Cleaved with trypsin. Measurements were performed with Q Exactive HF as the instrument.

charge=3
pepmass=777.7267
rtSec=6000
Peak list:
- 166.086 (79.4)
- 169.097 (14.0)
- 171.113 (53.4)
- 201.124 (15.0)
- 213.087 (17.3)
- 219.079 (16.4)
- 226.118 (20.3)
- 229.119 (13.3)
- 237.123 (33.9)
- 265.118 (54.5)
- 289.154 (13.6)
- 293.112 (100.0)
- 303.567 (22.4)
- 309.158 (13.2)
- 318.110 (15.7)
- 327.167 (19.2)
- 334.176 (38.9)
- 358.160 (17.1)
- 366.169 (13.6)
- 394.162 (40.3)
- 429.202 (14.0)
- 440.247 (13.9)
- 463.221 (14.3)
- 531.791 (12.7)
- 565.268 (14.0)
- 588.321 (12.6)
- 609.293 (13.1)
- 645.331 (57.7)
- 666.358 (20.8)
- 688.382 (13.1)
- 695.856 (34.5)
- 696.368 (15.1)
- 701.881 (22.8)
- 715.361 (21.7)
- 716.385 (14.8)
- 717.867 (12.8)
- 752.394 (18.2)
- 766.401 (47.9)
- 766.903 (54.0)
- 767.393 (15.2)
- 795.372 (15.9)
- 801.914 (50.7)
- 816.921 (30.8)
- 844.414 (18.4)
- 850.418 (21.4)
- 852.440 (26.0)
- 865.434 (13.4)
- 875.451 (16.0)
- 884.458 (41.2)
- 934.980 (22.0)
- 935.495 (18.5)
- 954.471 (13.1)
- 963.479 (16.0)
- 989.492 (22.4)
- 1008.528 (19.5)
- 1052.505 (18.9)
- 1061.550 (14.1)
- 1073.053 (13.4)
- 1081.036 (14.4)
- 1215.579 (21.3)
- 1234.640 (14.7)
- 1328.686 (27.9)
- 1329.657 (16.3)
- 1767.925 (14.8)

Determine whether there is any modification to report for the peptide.
No modification to report.

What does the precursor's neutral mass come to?
2330.158 Da. Working: subtract the proton mass 1.00728 from the m/z, then multiply by 3.

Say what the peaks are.
166.086,y1
171.113,b2
226.118,int. PAG
237.123,y2
327.167,int. TPAG
334.176,b3
358.160,int. DIE
366.169,y3
394.162,int. YET
440.247,int. PAGTI
463.221,b4
844.414,y7
875.451,y16-H2O(2+)
884.458,y16(2+)
934.980,y17(2+)
1052.505,y9
1081.036,y19(2+)
1215.579,y10
1767.925,y16

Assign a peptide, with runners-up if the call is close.
GIYETPAGTILYHAHLDIEAF (99%)